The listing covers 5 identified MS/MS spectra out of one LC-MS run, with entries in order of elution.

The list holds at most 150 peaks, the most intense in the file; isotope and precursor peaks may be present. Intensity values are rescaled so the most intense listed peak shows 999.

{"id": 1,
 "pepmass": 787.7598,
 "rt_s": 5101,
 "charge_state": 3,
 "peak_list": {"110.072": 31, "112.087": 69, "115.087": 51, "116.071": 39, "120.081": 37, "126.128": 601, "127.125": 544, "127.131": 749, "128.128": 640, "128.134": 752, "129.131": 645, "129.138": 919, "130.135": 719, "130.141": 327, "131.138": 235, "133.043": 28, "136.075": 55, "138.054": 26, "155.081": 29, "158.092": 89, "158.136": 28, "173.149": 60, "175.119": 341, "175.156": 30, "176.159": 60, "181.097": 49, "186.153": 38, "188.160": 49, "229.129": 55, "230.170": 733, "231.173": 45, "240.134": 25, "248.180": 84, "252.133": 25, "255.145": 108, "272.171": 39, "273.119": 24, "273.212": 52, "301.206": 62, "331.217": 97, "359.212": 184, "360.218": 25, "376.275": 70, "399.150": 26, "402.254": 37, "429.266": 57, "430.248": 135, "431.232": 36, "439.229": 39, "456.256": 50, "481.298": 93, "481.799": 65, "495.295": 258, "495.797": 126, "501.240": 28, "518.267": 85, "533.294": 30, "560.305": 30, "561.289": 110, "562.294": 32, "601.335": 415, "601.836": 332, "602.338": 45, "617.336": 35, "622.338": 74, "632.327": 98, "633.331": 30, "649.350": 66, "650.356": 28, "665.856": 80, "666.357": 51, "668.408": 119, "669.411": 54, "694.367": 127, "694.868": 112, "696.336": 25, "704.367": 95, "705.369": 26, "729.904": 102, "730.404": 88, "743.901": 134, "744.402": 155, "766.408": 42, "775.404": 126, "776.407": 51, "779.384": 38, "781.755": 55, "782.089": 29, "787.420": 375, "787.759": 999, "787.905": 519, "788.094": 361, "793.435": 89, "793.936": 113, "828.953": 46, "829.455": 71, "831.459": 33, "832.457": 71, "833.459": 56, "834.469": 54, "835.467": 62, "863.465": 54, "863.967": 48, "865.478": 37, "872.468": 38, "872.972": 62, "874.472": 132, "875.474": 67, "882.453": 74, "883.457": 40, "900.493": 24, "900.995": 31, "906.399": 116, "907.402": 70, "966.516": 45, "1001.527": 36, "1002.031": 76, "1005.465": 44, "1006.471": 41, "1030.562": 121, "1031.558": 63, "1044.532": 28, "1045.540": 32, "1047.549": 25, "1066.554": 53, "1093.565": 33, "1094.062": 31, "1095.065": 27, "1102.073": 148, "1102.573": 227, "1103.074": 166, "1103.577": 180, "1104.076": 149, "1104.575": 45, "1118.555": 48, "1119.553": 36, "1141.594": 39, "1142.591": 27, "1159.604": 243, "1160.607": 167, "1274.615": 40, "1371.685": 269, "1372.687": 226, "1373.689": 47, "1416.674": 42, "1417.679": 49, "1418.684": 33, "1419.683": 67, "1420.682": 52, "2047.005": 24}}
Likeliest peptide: (tmt)-EAMAK(tmt)PDEGVVASVSGGAAR selected as M+1, probability 0.99
Share of listed intensity explained: 75%
Bond coverage: 15 of 19
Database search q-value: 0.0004
Protein: MKIAA4127 protein (Bltp3a, Q570Z6)
Identified fragments:
* 787.759 = prec 3+ isotope
* 129.138 = reporter ion
* 128.134 = reporter ion
* 127.131 = reporter ion
* 230.170 = intact tag
* 130.135 = reporter ion
* 129.131 = reporter ion
* 128.128 = reporter ion
* 126.128 = reporter ion
* 127.125 = reporter ion
* 601.335 = b7 2+
* 787.420 = prec 3+
* 788.094 = prec 3+ 2nd isotope
* 175.119 = y1
* 601.836 = b7 2+ isotope
* 130.141 = reporter ion
* 1371.685 = y15
* 495.295 = b5 2+
* 1159.604 = y13
* 131.138 = reporter ion
* 1372.687 = y15 isotope
* 359.212 = b1
* 1160.607 = y13 isotope
* 744.402 = b10 2+ isotope
* 430.248 = b2
* 743.901 = b10 2+
* 874.472 = y10
* 694.367 = b9 2+
* 495.797 = b5 2+ isotope
* 775.404 = y9
* 1030.562 = y12
* 793.936 = b11 2+ isotope
* 694.868 = b9 2+ isotope
* 561.289 = b3
* 632.327 = b4
* 331.217 = a1
* 704.367 = y8
* 158.092 = y1-NH3
* 793.435 = b11 2+
* 518.267 = y6
* 665.856 = b8 2+
* 1002.031 = y19 2+ isotope
* 829.455 = b12 2+ isotope
* 112.087 = Imm-R-NH3
* 875.474 = y10 isotope
* 1031.558 = y12 isotope
* 872.972 = b13 2+ isotope
* 229.129 = y2-NH3
* 781.755 = prec-NH3 3+
* 863.465 = b13-H2O 2+
* 776.407 = y9 isotope
* 666.357 = b8 2+ isotope
* 863.967 = b13-H2O 2+ isotope
* 1373.689 = y15 2nd isotope
* 828.953 = b12 2+
* 602.338 = b7 2+ 2nd isotope
* 231.173 = intact tag isotope
* 1141.594 = y13-H2O
* 872.468 = b13 2+
* 402.254 = a2
* 1001.527 = y19 2+
* 431.232 = y5
* 617.336 = y7
* 562.294 = b3 isotope
* 900.995 = y17 2+ isotope
* 533.294 = a3
* 633.331 = b4 isotope
* 782.089 = prec-NH3 3+ isotope
* 501.240 = y6-NH3
* 1142.591 = y13-H2O isotope
* 399.150 = internal PDEG
* 705.369 = y8 isotope
* 360.218 = b1 isotope
* 273.119 = internal SGGA
* 900.493 = y17 2+

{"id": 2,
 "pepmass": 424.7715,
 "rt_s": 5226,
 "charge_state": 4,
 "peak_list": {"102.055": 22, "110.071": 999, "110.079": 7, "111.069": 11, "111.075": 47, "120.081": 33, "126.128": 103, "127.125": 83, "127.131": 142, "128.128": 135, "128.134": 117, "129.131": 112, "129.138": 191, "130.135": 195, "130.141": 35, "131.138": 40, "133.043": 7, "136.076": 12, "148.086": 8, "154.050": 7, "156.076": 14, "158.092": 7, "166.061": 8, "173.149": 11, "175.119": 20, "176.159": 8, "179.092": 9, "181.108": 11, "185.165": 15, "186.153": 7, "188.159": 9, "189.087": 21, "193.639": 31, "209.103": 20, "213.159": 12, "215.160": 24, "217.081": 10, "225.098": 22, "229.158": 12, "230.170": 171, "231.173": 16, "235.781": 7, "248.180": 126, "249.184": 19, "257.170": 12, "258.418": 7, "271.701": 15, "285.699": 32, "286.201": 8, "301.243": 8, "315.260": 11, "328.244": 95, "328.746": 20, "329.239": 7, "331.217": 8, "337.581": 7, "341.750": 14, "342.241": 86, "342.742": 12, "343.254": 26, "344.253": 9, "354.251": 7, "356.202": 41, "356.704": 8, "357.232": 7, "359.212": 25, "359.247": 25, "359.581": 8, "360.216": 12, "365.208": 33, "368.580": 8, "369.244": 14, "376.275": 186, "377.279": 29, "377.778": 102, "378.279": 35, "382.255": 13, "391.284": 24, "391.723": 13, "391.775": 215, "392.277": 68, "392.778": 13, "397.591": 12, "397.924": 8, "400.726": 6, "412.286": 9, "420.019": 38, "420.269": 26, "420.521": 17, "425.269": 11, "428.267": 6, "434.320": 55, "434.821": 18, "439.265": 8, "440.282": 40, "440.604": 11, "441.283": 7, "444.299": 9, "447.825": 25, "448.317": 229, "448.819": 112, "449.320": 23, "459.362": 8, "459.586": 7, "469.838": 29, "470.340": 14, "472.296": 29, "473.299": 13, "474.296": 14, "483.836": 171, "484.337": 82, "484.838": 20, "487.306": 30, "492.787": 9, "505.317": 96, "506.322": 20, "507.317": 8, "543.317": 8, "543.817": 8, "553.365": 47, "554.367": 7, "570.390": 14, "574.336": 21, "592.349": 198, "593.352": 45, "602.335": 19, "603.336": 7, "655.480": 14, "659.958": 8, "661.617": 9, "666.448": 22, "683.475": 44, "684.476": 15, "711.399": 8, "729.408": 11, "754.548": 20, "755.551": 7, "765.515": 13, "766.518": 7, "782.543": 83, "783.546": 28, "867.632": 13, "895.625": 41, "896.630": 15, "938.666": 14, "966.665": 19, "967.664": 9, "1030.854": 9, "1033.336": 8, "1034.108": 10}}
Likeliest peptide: (tmt)-RALIVLAHSEK(tmt) selected as M+1, probability 0.99
Share of listed intensity explained: 81%
Bond coverage: 10 of 10
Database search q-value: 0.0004
Protein: NAD(P)H dehydrogenase [quinone] 1 (Nqo1, Q64669)
Identified fragments:
* 110.071 = Imm-H
* 448.317 = b6 2+
* 391.775 = b5 2+
* 592.349 = y3
* 130.135 = reporter ion
* 129.138 = reporter ion
* 376.275 = y1
* 230.170 = intact tag
* 483.836 = b7 2+
* 127.131 = reporter ion
* 128.128 = reporter ion
* 128.134 = reporter ion
* 129.131 = reporter ion
* 448.819 = b6 2+ isotope
* 126.128 = reporter ion
* 505.317 = y2
* 342.241 = b4 2+
* 782.543 = b5
* 127.125 = reporter ion
* 484.337 = b7 2+ isotope
* 392.277 = b5 2+ isotope
* 553.365 = b3-NH3
* 111.075 = Imm-H isotope
* 593.352 = y3 isotope
* 683.475 = b4
* 356.202 = y4-H2O 2+
* 895.625 = b6
* 131.138 = reporter ion
* 440.282 = b2-NH3
* 420.019 = prec-H2O 4+
* 130.141 = reporter ion
* 365.208 = y4 2+
* 285.699 = b3 2+
* 193.639 = b1 2+
* 487.306 = y2-H2O
* 377.279 = y1 isotope
* 783.546 = b5 isotope
* 420.269 = prec-NH3 4+
* 359.247 = y1-NH3
* 449.320 = b6 2+ 2nd isotope
* 225.098 = internal HS
* 102.055 = Imm-E
* 666.448 = b4-NH3
* 574.336 = y3-H2O
* 189.087 = internal SE-CO
* 484.838 = b7 2+ 2nd isotope
* 209.103 = internal AH
* 506.322 = y2 isotope
* 754.548 = a5
* 966.665 = b7
* 420.521 = prec-NH3 4+ isotope
* 231.173 = intact tag isotope
* 185.165 = internal IV-CO
* 896.630 = b6 isotope
* 684.476 = b4 isotope
* 655.480 = a4
* 938.666 = a7
* 570.390 = b3
* 765.515 = b5-NH3
* 391.723 = y5-H2O 2+
* 867.632 = a6
* 392.778 = b5 2+ 2nd isotope
* 229.158 = b2 2+
* 342.742 = b4 2+ isotope
* 213.159 = internal IV
* 397.591 = b9 3+
* 181.108 = internal AH-CO
* 729.408 = y4
* 440.604 = b10 3+
* 217.081 = internal SE
* 967.664 = b7 isotope
* 356.704 = y4-H2O 2+ isotope
* 286.201 = b3 2+ isotope
* 397.924 = b9 3+ isotope
* 368.580 = b8 3+
* 711.399 = y4-H2O
* 755.551 = a5 isotope
* 554.367 = b3-NH3 isotope
* 766.518 = b5-NH3 isotope
* 441.283 = b2-NH3 isotope
* 400.726 = y5 2+

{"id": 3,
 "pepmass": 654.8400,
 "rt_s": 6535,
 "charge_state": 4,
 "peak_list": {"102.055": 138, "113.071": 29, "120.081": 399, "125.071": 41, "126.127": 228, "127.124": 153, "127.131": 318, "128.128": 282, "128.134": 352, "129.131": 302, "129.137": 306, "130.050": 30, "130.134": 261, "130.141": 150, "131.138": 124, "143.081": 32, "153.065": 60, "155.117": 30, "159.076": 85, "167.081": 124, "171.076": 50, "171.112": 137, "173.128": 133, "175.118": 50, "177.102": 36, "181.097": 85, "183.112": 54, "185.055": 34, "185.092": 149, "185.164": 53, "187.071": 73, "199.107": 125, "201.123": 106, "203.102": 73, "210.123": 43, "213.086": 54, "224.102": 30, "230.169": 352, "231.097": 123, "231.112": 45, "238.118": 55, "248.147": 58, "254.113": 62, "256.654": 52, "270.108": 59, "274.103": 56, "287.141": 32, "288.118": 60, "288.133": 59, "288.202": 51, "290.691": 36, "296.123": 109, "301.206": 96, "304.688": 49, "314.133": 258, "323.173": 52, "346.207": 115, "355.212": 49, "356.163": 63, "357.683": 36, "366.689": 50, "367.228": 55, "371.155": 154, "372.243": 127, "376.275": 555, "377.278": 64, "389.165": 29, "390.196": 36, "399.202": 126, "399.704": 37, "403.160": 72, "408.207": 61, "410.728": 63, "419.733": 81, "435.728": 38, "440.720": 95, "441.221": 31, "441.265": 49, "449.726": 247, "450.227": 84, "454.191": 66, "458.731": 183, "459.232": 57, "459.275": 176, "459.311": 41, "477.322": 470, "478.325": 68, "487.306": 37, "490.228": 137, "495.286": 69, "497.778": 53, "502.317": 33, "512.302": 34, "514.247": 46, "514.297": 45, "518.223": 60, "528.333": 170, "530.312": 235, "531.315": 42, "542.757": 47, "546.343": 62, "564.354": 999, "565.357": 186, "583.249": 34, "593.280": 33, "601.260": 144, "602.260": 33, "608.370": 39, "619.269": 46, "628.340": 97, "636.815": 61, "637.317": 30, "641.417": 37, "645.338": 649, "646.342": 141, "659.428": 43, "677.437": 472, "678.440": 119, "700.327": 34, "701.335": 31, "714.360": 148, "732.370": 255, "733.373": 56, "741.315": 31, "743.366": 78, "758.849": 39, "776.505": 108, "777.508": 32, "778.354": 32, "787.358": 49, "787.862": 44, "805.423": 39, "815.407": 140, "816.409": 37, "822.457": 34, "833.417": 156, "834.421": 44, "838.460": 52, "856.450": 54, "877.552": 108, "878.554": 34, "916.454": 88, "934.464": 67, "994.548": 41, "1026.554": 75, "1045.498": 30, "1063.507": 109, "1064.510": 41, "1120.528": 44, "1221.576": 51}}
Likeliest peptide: (tmt)-AASADSTTEGTPTDGFTVLSTK(tmt) selected as M+1, probability 0.99
Share of listed intensity explained: 72%
Bond coverage: 17 of 21
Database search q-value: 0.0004
Protein: Core histone macro-H2A.1 (Macroh2a1, Q9QZQ8)
Identified fragments:
* 564.354 = y3
* 645.338 = b5
* 376.275 = y1
* 677.437 = y4
* 477.322 = y2
* 120.081 = Imm-F
* 230.169 = intact tag
* 128.134 = reporter ion
* 127.131 = reporter ion
* 129.137 = reporter ion
* 129.131 = reporter ion
* 128.128 = reporter ion
* 130.134 = reporter ion
* 314.133 = internal PTD
* 732.370 = b6
* 530.312 = b4
* 126.127 = reporter ion
* 565.357 = y3 isotope
* 459.275 = b3
* 833.417 = b7
* 371.155 = internal PTDG
* 127.124 = reporter ion
* 130.141 = reporter ion
* 185.092 = internal TT-H2O
* 714.360 = b6-H2O
* 646.342 = b5 isotope
* 815.407 = b7-H2O
* 102.055 = Imm-E
* 171.112 = internal TP-CO
* 173.128 = internal TV-CO
* 372.243 = b2
* 199.107 = internal TP
* 131.138 = reporter ion
* 231.097 = internal TE
* 678.440 = y4 isotope
* 1063.507 = b9
* 296.123 = internal PTD-H2O
* 776.505 = y5
* 877.552 = y6
* 201.123 = internal TV
* 301.206 = b1
* 916.454 = b8-H2O
* 181.097 = internal TP-H2O
* 159.076 = internal AS
* 187.071 = internal AD
* 203.102 = internal TT
* 478.325 = y2 isotope
* 934.464 = b8
* 377.278 = y1 isotope
* 546.343 = y3-H2O
* 518.223 = internal PTDGF
* 288.118 = internal TEG
* 270.108 = internal TEG-H2O
* 274.103 = internal SAD
* 733.373 = b6 isotope
* 183.112 = internal TV-H2O
* 213.086 = internal TE-H2O
* 1221.576 = b11
* 441.265 = b3-H2O
* 619.269 = internal PTDGFT
* 834.421 = b7 isotope
* 1120.528 = b10
* 659.428 = y4-H2O
* 531.315 = b4 isotope
* 1064.510 = b9 isotope
* 459.311 = y2-H2O
* 805.423 = a7
* 816.409 = b7-H2O isotope
* 878.554 = y6 isotope
* 512.302 = b4-H2O
* 502.317 = a4
* 777.508 = y5 isotope
* 1045.498 = b9-H2O
* 389.165 = internal TTEG

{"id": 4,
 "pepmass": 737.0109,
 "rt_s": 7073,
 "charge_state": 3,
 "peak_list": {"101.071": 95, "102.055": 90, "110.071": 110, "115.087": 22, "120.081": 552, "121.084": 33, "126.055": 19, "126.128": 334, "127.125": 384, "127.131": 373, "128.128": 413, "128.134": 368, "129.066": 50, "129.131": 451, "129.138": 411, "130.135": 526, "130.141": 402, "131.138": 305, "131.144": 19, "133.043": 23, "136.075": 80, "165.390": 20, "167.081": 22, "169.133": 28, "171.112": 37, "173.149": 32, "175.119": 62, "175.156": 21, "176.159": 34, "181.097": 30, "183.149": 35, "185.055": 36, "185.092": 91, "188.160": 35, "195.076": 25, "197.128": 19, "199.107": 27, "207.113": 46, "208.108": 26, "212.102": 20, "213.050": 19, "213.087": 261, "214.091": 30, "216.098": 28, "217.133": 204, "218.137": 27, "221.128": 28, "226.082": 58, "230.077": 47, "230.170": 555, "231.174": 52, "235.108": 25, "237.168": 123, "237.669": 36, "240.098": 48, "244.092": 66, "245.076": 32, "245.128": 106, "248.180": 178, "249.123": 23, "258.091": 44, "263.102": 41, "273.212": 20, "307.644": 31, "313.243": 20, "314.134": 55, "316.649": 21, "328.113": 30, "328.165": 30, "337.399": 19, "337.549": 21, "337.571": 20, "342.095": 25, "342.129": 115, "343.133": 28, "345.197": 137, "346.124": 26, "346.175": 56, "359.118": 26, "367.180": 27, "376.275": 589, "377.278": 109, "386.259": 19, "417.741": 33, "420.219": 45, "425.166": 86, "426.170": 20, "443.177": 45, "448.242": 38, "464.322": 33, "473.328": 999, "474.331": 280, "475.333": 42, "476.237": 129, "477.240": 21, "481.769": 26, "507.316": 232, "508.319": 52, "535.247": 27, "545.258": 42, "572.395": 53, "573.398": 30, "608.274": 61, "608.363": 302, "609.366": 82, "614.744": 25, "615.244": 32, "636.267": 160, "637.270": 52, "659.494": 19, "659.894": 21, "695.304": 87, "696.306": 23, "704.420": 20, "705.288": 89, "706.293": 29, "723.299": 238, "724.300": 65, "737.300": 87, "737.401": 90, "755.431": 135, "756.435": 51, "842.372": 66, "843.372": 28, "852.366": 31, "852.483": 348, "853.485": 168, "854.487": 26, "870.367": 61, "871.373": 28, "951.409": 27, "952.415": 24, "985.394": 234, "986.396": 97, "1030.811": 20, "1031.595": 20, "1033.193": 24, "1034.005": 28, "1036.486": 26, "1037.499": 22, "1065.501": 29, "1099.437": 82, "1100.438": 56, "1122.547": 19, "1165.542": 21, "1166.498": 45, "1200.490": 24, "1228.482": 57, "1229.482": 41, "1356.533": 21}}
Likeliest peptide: (tmt)-DMC(cam)SFDNEQPFTMK(tmt) selected as M+1, probability 0.99
Share of listed intensity explained: 70%
Bond coverage: 13 of 13
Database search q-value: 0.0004
Protein: Protein kinase C iota type (Prkci, Q62074)
Identified fragments:
* 376.275 = y1
* 230.170 = intact tag
* 120.081 = Imm-F
* 130.135 = reporter ion
* 129.131 = reporter ion
* 128.128 = reporter ion
* 129.138 = reporter ion
* 130.141 = reporter ion
* 127.125 = reporter ion
* 127.131 = reporter ion
* 128.134 = reporter ion
* 852.483 = y5
* 126.128 = reporter ion
* 131.138 = reporter ion
* 608.363 = y3
* 723.299 = b4
* 985.394 = b6
* 507.316 = y2
* 217.133 = internal PF-CO
* 853.485 = y5 isotope
* 636.267 = b3
* 345.197 = b1
* 755.431 = y4
* 476.237 = b2
* 377.278 = y1 isotope
* 245.128 = internal PF
* 986.396 = b6 isotope
* 101.071 = Imm-Q
* 102.055 = Imm-E
* 705.288 = b4-H2O
* 695.304 = a4
* 609.366 = y3 isotope
* 1099.437 = b7
* 244.092 = internal NE
* 842.372 = a5
* 724.300 = b4 isotope
* 870.367 = b5
* 608.274 = a3
* 226.082 = internal NE-H2O
* 1228.482 = b8
* 1100.438 = b7 isotope
* 346.175 = internal PFT
* 637.270 = b3 isotope
* 231.174 = intact tag isotope
* 508.319 = y2 isotope
* 756.435 = y4 isotope
* 230.077 = internal DN
* 207.113 = internal SF-CO
* 263.102 = internal FD
* 1229.482 = b8 isotope
* 448.242 = a2
* 121.084 = Imm-F isotope
* 417.741 = y5-H2O 2+
* 328.165 = internal PFT-H2O
* 706.293 = b4-H2O isotope
* 221.128 = internal FT-CO
* 843.372 = a5 isotope
* 216.098 = internal NE-CO
* 871.373 = b5 isotope
* 218.137 = internal PF-CO isotope
* 854.487 = y5 2nd isotope
* 359.118 = internal DNE
* 481.769 = y6-H2O 2+
* 235.108 = internal SF
* 1200.490 = a8
* 249.123 = internal FT
* 133.043 = Imm-C(cam)
* 696.306 = a4 isotope
* 477.240 = b2 isotope
* 1356.533 = b9
* 131.144 = reporter ion

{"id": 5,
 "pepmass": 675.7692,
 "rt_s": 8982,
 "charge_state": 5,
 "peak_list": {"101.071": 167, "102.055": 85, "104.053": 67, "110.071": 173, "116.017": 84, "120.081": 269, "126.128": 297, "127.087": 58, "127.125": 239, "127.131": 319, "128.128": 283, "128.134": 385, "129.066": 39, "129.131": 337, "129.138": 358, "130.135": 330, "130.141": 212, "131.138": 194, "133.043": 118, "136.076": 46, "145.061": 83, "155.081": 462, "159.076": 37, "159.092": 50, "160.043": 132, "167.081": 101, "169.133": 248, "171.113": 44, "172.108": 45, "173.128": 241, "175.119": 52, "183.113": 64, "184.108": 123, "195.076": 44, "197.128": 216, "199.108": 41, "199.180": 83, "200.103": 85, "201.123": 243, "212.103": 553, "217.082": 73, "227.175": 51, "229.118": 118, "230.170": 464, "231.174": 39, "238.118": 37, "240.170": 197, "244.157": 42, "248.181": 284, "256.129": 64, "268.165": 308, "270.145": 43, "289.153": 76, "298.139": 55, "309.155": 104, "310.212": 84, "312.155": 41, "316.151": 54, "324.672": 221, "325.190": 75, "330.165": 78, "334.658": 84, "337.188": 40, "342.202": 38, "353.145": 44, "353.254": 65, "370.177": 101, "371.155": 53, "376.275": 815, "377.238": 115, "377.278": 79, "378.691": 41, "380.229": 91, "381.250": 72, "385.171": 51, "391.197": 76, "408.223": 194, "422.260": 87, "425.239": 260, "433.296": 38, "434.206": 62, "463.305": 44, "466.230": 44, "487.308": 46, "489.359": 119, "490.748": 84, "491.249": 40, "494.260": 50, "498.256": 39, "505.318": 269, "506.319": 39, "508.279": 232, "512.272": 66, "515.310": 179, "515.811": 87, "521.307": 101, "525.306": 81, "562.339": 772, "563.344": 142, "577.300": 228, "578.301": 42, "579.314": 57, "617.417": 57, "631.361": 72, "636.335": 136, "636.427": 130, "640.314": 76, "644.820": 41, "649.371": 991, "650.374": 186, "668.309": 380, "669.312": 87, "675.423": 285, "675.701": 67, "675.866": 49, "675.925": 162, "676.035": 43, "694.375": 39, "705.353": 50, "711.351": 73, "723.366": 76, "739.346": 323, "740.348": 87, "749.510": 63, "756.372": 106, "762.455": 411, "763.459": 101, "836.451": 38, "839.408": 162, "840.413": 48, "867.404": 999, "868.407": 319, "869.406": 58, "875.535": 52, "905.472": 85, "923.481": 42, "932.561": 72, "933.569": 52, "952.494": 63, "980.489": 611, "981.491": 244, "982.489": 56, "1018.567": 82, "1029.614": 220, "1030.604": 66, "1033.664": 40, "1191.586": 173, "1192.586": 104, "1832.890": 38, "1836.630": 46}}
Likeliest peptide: (tmt)-FMC(cam)AQLPNPVLDSISIIDTPGILSGEK(tmt) selected as M+1, probability 0.99
Share of listed intensity explained: 79%
Bond coverage: 15 of 26
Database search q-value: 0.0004
Protein: EH domain-containing protein 1 (Ehd1, Q9WVK4)
Identified fragments:
* 867.404 = b5
* 649.371 = y4
* 376.275 = y1
* 562.339 = y3
* 980.489 = b6
* 212.103 = internal PN
* 230.170 = intact tag
* 155.081 = internal PG
* 762.455 = y5
* 128.134 = reporter ion
* 668.309 = b3
* 129.138 = reporter ion
* 129.131 = reporter ion
* 130.135 = reporter ion
* 739.346 = b4
* 868.407 = b5 isotope
* 127.131 = reporter ion
* 268.165 = internal PGI
* 126.128 = reporter ion
* 128.128 = reporter ion
* 505.318 = y2
* 120.081 = Imm-F
* 425.239 = internal PVLD
* 169.133 = internal PV-CO
* 981.491 = b6 isotope
* 201.123 = internal SI
* 173.128 = internal SI-CO
* 127.125 = reporter ion
* 508.279 = b2
* 1029.614 = y8
* 197.128 = internal PV
* 130.141 = reporter ion
* 408.223 = internal PNPV
* 131.138 = reporter ion
* 650.374 = y4 isotope
* 515.310 = y8 2+
* 1191.586 = b8
* 101.071 = Imm-Q
* 839.408 = a5
* 563.344 = y3 isotope
* 636.335 = internal PNPVLD
* 184.108 = internal PN-CO
* 133.043 = Imm-C(cam)
* 229.118 = internal LD
* 377.238 = b1
* 1192.586 = b8 isotope
* 309.155 = internal PNP
* 521.307 = internal PNPVL
* 763.459 = y5 isotope
* 740.348 = b4 isotope
* 515.811 = y8 2+ isotope
* 669.312 = b3 isotope
* 200.103 = internal AQ
* 102.055 = Imm-E
* 310.212 = internal PVL
* 199.180 = internal II-CO
* 145.061 = internal SG
* 525.306 = internal PGILSG
* 377.278 = y1 isotope
* 330.165 = internal IDT
* 640.314 = a3
* 325.190 = y4 2+
* 711.351 = a4
* 217.082 = internal DT
* 631.361 = y4-H2O
* 381.250 = internal PGIL
* 932.561 = y7
* 104.053 = Imm-M
* 512.272 = internal PVLDS
* 256.129 = internal TPG
* 183.113 = internal SI-H2O
* 952.494 = a6
* 127.087 = internal PG-CO
* 869.406 = b5 2nd isotope
* 982.489 = b6 2nd isotope
* 298.139 = internal LDS-H2O
* 316.151 = internal LDS
* 371.155 = internal DTPG
* 875.535 = y6
* 933.569 = y7 isotope
* 227.175 = internal II
* 840.413 = a5 isotope
* 487.308 = y2-H2O
* 172.108 = internal AQ-CO
* 171.113 = internal GI
* 244.157 = y2-H2O 2+
* 199.108 = internal TP
* 312.155 = internal IDT-H2O
* 231.174 = intact tag isotope
* 506.319 = y2 isotope
* 342.202 = internal IID
* 238.118 = internal TPG-H2O

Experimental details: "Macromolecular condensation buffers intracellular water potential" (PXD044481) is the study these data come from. Sample species: Mus musculus. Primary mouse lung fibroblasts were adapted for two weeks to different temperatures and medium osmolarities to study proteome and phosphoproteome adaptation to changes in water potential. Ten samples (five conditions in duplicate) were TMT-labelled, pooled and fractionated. Lysis in urea, Lys-C/trypsin digestion, TMT10plex labelling, pooled, basic pH reverse-phase fractionation into 18 fractions, nanoLC-MS/MS on Q Exactive Plus, data-dependent acquisition. Experimental condition: material: primary lung fibroblasts; tmt channels: control, hypoosmotic, hyperosmotic, low temperature, high temperature (duplicates) mixed in one run. The digesting enzyme was trypsin. Dissociation method: HCD.